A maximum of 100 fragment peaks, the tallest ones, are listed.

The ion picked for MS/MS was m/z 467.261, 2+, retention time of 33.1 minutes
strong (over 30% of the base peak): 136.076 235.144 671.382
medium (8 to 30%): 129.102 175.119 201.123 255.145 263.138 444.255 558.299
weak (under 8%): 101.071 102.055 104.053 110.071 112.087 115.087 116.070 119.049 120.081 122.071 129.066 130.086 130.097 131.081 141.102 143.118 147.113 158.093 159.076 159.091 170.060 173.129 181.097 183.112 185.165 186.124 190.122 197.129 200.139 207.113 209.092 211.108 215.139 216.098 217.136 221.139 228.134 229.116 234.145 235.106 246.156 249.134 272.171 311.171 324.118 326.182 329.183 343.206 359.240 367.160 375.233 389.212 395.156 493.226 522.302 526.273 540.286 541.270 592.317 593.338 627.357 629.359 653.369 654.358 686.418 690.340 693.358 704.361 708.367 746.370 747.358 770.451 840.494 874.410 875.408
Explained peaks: [(112.087, "immonium R-NH3"), (136.076, "immonium Y"), (158.093, "y1-NH3"), (175.119, "y1"), (200.139, "int(LN-CO)"), (216.098, "int(NT)"), (228.134, "int(LN)"), (235.144, "a2"), (255.145, "y2-NH3"), (263.138, "b2"), (272.171, "y2"), (311.171, "int(LNT-H2O)"), (326.182, "y3-NH3"), (329.183, "int(LNT)"), (343.206, "y3"), (444.255, "y4"), (540.286, "y5-H2O"), (541.270, "y5-NH3"), (558.299, "y5"), (653.369, "y6-H2O"), (654.358, "y6-NH3"), (671.382, "y6"), (770.451, "y7")]
ID: YVLNTAPR, 99%
Modified residues: none | Calculated mass: 932.5080 Da | Matched intensity: 63% | Bond coverage: 7 of 7 | Protein match: DNA replication licensing factor Mcm3 (Mcm3, Q9XYU1) | Location: 352-359

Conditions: Taxonomy: Drosophila melanogaster. Proteolysis was carried out with trypsin. Mass spectrometer Q Exactive, fragmentation HCD.